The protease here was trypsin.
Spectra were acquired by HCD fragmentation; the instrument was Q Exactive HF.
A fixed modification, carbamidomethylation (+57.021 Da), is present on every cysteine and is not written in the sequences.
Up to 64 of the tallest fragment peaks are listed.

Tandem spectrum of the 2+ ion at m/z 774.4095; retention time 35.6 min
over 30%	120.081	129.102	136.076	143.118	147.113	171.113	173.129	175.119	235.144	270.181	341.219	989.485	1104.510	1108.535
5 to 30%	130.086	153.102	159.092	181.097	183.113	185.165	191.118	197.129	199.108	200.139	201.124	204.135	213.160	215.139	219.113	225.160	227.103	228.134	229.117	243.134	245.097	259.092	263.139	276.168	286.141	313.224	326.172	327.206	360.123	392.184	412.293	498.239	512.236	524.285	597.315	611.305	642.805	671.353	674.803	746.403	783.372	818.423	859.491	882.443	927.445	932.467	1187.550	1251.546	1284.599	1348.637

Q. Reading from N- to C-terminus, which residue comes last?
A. Lysine, i.e. K.

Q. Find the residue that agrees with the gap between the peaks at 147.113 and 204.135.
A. Gap: 57.022 | Match: glycine (G) | Residue mass: 57.021

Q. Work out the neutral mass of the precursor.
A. Taking the proton mass 1.00728 off the m/z and then multiplying by 2 gives 1546.804 Da.

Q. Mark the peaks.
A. [(147.113, "y1"), (204.135, "y2"), (498.239, "y4"), (783.372, "y7"), (882.443, "y8"), (1108.535, "y10"), (171.113, "b2"), (270.181, "b3"), (341.219, "b4"), (129.102, "y1-H2O"), (130.086, "y1-NH3"), (153.102, "b2-H2O"), (143.118, "a2"), (313.224, "a4"), (286.141, "int(EVG)"), (326.172, "int(VPE)"), (392.184, "int(EVY)"), (512.236, "int(PEVGE)"), (611.305, "int(PEVGEV)"), (136.076, "imm Y")]

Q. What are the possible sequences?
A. GIVAVPEVGEVYMGK
Conf.: 99%
Other candidates: none
Probable co-eluting peptide: TVPM(+15.99)DGNFFTFTR (2+, m/z 774.86): y1 175.119, b2 201.124, y2 276.168, y4 524.285, y5 671.353, y6 818.423, y7 932.467, y8 989.485, y9 1104.510, y10 1251.546